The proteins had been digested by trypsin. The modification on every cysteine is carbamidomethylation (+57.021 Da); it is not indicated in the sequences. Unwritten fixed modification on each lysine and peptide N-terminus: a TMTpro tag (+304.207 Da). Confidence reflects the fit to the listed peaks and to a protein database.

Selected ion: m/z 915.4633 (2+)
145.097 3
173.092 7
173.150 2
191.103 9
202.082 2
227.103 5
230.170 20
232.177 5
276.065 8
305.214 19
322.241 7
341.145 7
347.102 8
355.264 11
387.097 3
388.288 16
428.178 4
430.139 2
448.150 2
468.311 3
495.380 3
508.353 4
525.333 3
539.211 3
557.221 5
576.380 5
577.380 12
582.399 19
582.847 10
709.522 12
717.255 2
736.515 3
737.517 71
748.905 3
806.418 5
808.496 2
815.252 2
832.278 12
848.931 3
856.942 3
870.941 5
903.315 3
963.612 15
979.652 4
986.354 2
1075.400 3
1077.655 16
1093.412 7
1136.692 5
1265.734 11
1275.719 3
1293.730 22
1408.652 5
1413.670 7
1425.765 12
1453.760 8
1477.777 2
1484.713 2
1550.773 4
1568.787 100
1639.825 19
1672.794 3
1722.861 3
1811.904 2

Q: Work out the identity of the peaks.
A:
  191.103 y(2)
  1093.412 y(10)
  737.517 b(1)
  963.612 b(3)
  1077.655 b(4)
  582.847 b(5)(2+)
  1293.730 b(6)
  1453.760 b(7)
  1568.787 b(8)
  1639.825 b(9)
  870.941 b(10)(2+)
  173.092 y(2)-H2O
  1075.400 y(10)-H2O
  1275.719 b(6)-H2O
  1550.773 b(8)-H2O
  1722.861 b(10)-H2O
  709.522 a(1)
  1265.734 a(6)
  1425.765 a(7)
  202.082 int NS
  227.103 int PE
  276.065 int CD
  341.145 int PEN
  347.102 int CDA
  428.178 int PENS
  448.150 int CDAT
  557.221 int PENSE
  717.255 int PENSEC
  305.214 tag ion

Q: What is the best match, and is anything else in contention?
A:
1. KPENSECDATA (99%)

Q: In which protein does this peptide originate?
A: Sortilin (SORT1, Q99523), residues 442 to 452.